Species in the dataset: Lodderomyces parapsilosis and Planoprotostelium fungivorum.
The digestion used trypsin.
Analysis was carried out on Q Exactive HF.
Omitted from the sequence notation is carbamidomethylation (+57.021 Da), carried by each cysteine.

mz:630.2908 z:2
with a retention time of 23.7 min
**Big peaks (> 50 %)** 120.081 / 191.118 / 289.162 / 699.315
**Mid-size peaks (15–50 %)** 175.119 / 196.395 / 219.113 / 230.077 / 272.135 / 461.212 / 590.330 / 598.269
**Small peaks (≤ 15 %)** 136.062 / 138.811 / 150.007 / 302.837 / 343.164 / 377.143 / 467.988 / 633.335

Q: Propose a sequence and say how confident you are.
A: AFNDLTHGDNR (almost certain)

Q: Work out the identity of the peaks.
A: imm(F) 120.081; y1 175.119; a2 191.118; b2 219.113; int. ND 230.077; y2-NH3 272.135; y2 289.162; int. NDL 343.164; int. FND 377.143; y4 461.212; y5 598.269; y6 699.315

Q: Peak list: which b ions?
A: b2.